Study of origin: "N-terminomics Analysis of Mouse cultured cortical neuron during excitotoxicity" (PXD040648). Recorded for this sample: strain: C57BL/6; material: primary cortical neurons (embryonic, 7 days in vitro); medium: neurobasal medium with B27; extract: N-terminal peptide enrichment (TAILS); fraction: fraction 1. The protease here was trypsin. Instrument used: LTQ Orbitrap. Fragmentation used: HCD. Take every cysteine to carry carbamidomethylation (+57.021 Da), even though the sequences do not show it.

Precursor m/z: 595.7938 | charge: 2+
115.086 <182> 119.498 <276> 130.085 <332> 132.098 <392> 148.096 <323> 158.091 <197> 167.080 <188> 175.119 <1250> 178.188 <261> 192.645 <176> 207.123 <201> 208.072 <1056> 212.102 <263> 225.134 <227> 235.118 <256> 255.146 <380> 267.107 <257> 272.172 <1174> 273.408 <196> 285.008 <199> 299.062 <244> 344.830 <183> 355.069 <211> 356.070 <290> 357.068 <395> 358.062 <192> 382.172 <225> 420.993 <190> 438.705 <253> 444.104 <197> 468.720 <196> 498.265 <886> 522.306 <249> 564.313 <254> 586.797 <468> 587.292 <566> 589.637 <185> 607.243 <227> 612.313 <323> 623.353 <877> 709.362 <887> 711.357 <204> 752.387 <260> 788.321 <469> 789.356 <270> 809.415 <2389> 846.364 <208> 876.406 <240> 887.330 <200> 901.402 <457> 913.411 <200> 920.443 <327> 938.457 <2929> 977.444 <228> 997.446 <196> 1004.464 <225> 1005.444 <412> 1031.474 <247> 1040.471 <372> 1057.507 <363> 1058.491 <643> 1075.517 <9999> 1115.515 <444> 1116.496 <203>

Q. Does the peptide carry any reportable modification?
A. Yes, report dimethylation on the N-terminus.

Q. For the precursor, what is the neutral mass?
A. Applying (m/z − 1.00728) × 2 yields 1189.573 Da.

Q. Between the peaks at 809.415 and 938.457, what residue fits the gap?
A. The residue mass of glutamate (E) is 129.043, which matches the gap of 129.042.

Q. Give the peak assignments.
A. y1 = 175.12, y4 = 522.31, y5 = 623.35, y6 = 752.39, y7 = 809.42, y8 = 938.46, y9 = 1075.52, b3 = 382.17, y1-NH3 = 158.09, y8-H2O = 920.44, y9-H2O = 1057.51, y9-NH3 = 1058.49, b2-H2O = 235.12, a2 = 225.13, internal HE = 267.11

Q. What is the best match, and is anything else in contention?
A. [+28.0313]-SHEGETAYIR [fairly confident]

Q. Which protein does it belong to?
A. Serine/arginine-rich splicing factor 1 (Srsf1, Q6PDM2), residues 182 to 191.

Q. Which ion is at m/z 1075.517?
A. m/z 1075.517 is labelled y9, which refers to the last 9 residues (HEGETAYIR), charge 1+.